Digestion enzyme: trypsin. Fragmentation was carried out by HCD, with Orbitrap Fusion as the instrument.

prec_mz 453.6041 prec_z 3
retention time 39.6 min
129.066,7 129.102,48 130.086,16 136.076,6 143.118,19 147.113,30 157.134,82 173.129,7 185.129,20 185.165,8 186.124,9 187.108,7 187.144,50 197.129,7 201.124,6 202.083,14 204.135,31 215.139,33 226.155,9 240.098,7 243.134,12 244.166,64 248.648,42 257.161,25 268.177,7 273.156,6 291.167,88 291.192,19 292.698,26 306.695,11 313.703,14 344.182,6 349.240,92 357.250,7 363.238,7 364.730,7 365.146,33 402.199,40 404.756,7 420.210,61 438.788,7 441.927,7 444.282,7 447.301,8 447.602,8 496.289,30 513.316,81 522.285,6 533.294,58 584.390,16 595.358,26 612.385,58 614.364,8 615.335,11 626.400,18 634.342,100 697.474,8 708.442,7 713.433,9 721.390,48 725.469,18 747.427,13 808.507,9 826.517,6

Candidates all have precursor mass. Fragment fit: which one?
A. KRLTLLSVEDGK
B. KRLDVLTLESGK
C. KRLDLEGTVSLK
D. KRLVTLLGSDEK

B = KRLDVLTLESGK.

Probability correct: 99%
Peak annotations: 129.10 -> y1-H2O, 130.09 -> y1-NH3, 147.11 -> y1, 186.12 -> y2-H2O, 187.11 -> y2-NH3, 187.14 -> int LT-CO, 197.13 -> int LT-H2O, 204.14 -> y2, 215.14 -> int LT, 243.13 -> int LE, 248.65 -> b4-NH3^2+, 257.16 -> b4^2+, 268.18 -> b2-NH3, 273.16 -> y3-H2O, 291.17 -> y3, 306.70 -> b5^2+, 344.18 -> int TLE, 363.24 -> b6^2+, 402.20 -> y4-H2O, 404.76 -> b7-H2O^2+, 420.21 -> y4, 447.60 -> precursor-H2O^3+, 496.29 -> b4-NH3, 513.32 -> b4, 533.29 -> y5, 584.39 -> a5, 595.36 -> b5-NH3, 612.39 -> b5, 634.34 -> y6, 697.47 -> a6, 708.44 -> b6-NH3, 725.47 -> b6, 747.43 -> y7, 808.51 -> b7-H2O, 826.52 -> b7